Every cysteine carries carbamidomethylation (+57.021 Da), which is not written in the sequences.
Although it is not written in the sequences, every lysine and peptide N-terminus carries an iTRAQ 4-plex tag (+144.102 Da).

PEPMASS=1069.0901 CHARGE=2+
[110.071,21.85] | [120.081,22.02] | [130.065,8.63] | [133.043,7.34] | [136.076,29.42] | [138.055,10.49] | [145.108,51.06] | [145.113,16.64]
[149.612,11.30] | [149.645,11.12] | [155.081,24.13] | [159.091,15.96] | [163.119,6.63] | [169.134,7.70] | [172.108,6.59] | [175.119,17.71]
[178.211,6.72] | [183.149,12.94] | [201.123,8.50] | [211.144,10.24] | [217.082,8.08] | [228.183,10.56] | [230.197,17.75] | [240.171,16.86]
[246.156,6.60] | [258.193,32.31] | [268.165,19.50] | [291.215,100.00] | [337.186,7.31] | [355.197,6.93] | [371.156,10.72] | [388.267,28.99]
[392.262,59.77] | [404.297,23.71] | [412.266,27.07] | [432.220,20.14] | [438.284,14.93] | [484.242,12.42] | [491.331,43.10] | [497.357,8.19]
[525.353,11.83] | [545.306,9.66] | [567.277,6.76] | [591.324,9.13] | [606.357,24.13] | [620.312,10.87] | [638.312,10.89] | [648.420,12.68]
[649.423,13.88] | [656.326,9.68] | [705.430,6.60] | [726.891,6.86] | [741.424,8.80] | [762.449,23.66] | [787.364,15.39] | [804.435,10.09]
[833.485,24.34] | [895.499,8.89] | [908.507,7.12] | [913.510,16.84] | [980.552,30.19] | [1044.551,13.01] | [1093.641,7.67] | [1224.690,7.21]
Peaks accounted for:
291.215,y1
392.262,y2
145.108,intact tag
491.331,y3
258.193,b1
980.552,y8
412.266,b3
833.485,y7
155.081,int PG
606.357,y4
762.449,y6
120.081,immonium F
268.165,int PGI
230.197,a1
913.510,b8
1044.551,b9
484.242,int PGISE
525.353,b4
895.499,b8-H2O
741.424,b6
201.123,int IS
497.357,a4
217.082,int SE
1093.641,y9
355.197,int PGIS
705.430,y5
Call: LPGISETAMIFAGVDVTK [0.99]
Modifications: only the fixed ones
Molecular formula: C91[13C]6H161N21[15N]2O28S
Bond coverage: 14 of 17
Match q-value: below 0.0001
Protein: Succinate dehydrogenase [ubiquinone] flavoprotein subunit, mitochondrial (Sdha, Q8K2B3)
Position in protein: 380-397
Precursor neutral mass: 2136.166 Da

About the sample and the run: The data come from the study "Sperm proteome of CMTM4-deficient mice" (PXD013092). The sample is from Mus musculus. The sample: material: sperm; itraq mix: Cmtm4 knockout and wild type. The enzyme used for digestion was trypsin. The data come from Q Exactive.